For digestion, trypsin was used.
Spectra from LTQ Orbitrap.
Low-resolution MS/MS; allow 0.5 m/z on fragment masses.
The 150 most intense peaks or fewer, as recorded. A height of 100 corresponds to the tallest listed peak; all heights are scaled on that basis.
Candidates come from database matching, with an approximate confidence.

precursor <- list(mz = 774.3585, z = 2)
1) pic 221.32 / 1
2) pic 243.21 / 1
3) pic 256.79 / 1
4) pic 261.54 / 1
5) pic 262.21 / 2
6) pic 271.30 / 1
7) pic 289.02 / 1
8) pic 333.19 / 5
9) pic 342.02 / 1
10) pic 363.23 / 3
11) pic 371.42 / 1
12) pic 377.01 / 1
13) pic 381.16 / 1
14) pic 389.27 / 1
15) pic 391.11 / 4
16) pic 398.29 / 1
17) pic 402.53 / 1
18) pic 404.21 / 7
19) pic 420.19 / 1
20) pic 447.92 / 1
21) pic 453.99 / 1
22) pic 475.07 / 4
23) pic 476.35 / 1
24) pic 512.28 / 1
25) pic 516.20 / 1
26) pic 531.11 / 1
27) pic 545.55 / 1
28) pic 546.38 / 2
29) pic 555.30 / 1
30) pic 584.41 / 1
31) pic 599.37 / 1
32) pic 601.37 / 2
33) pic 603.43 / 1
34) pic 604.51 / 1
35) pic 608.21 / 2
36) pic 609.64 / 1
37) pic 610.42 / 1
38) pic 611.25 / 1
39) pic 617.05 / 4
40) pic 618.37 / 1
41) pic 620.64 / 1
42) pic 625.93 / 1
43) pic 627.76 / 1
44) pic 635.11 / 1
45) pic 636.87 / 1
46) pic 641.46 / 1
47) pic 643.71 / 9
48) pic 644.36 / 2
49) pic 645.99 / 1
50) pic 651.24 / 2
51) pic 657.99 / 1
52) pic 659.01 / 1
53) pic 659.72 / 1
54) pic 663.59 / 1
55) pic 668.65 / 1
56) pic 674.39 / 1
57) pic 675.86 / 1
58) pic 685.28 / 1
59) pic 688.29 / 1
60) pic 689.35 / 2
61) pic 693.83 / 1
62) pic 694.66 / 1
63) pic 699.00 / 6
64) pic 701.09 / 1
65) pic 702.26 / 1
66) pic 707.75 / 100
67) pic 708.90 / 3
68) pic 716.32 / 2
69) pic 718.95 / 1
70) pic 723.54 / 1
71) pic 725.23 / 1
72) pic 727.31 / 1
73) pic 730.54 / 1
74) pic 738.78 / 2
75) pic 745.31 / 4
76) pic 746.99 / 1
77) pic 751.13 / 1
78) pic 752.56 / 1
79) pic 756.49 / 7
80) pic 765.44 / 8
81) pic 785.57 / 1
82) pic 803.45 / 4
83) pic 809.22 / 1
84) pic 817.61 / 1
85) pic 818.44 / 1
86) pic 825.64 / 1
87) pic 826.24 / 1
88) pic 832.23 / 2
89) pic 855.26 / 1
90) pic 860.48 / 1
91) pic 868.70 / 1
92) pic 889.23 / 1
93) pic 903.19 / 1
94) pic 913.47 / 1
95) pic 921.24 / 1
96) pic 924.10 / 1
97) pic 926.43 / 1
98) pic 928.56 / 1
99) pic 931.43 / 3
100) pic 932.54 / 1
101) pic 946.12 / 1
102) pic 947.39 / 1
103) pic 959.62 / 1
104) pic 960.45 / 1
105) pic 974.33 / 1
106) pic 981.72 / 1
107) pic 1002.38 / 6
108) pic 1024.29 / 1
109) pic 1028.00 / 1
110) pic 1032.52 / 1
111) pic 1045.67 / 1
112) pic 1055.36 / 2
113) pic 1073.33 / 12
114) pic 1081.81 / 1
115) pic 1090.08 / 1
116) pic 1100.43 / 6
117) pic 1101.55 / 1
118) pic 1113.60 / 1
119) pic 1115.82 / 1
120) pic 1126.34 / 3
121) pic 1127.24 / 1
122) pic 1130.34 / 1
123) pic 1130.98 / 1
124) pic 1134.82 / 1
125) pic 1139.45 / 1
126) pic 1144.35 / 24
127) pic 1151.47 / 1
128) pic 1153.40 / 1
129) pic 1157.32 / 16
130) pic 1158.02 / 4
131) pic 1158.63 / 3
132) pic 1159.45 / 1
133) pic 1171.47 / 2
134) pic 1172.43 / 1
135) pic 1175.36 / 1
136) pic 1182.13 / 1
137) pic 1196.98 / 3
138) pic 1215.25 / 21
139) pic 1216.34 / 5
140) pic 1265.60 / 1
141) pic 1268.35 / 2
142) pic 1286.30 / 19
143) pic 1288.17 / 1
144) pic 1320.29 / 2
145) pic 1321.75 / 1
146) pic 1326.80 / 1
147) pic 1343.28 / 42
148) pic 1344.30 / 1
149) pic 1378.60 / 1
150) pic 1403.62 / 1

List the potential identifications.
GIGYGPGGGSGAAAAAAGAD (very high, 99%)

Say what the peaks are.
y4+ at 333.19; y5+ at 404.21; y6+ at 475.07; y7+ at 546.38; y8+ at 617.05; y10+ at 745.31; y15+ at 1100.43; y16+ at 1157.32; b4+ at 391.11; b10+ at 803.45; b12+ at 931.43; b13+ at 1002.38; b14+ at 1073.33; b15+ at 1144.35; b16+ at 1215.25; b17+ at 1286.30; b18+ at 1343.28; b15-H2O+ at 1126.34; a4+ at 363.23; parent-H2O++ at 765.44; b12+ M+1 at 932.54; y15+ M+1 at 1101.55; b15-H2O+ M+1 at 1127.24; b16+ M+1 at 1216.34; b18+ M+1 at 1344.30

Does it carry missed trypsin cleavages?
No missed cleavages.

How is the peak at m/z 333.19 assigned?
m/z 333.19 = y4+; the last 4 residues (AGAD), charge 1+.